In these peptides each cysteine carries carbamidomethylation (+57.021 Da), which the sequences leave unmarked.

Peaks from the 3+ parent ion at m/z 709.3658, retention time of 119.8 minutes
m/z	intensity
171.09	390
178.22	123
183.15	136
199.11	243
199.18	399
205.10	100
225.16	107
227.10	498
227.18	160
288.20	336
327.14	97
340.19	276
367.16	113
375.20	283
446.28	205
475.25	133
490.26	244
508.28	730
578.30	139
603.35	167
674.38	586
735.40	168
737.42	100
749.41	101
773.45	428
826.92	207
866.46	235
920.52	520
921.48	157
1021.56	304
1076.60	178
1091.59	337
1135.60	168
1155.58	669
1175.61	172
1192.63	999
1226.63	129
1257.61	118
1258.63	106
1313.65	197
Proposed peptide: GLFGVPELSAPEGFHIAQEK
Reliability: 90%
Molecular formula: C98H148N24O29; Monoisotopic mass: 2125.0844 Da; Backbone bonds with an ion: 6 of 19; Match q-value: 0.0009; Stretches of unproven order: G1-G4, P6-L8, P11-I16, A17-K20
Peak assignments:
171.09	390	?
178.22	123	?
183.15	136	?
199.11	243	?
199.18	399	?
205.10	100	?
225.16	107	?
227.10	498	?
227.18	160	?
288.20	336	?
327.14	97	?
340.19	276	?
367.16	113	?
375.20	283	b4
446.28	205	?
475.25	133	y4
490.26	244	?
508.28	730	?
578.30	139	y10^2
603.35	167	?
674.38	586	?
735.40	168	?
737.42	100	?
749.41	101	?
773.45	428	?
826.92	207	y15^2
866.46	235	?
920.52	520	?
921.48	157	?
1021.56	304	?
1076.60	178	?
1091.59	337	?
1135.60	168	?
1155.58	669	y10
1175.61	172	?
1192.63	999	?
1226.63	129	y11
1257.61	118	?
1258.63	106	?
1313.65	197	y12

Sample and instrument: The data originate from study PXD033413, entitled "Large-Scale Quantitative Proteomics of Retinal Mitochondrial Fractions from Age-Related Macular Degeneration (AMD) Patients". In terms of species, the sample is from Homo sapiens. Conditions of this sample: material: retinal pigment epithelium, organelle-enriched fraction; clinical group: early AMD (Minnesota Grading System stage 2). Cleaved with trypsin. Run on Orbitrap Fusion Lumos.